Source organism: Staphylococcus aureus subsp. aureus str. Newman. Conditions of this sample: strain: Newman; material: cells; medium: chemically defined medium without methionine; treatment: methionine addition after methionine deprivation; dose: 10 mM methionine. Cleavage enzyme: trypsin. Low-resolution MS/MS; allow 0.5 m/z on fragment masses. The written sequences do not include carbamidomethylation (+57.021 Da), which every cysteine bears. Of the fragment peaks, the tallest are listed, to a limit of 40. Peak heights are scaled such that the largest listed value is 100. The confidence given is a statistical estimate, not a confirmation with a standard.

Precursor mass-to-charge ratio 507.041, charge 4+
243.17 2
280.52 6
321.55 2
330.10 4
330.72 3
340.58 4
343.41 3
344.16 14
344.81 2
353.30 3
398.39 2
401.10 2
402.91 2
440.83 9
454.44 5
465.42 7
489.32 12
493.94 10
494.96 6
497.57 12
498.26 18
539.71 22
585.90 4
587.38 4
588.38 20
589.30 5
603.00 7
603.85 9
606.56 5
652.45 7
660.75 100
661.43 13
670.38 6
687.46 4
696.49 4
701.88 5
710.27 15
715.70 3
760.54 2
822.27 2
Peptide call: EK(+8)LNIVNQGLLDPEK(+8)YK(+8)
Probability: 99%
Modifications: a heavy SILAC label on K2, a heavy SILAC label on K15 and a heavy SILAC label on K17
Chemical formula: C72[13C]18H149N17[15N]6O28
Calculated mass: 2024.1368 Da
Intensity explained: 53%
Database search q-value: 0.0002
Source protein: UPF0435 protein SAV1880 (SAV1880, Q99T01)
Protein positions: 14-30
Taxon: Staphylococcus aureus
Neutral mass: 2024.135 Da
Interpreted peaks:
mz,ion
353.30,b6++
398.39,y6++
454.44,y3
493.94,b9-H2O++
539.71,y9++
588.38,b5-H2O
603.85,y10++
606.56,b5
660.75,y11++
687.46,b6-H2O
710.27,y12++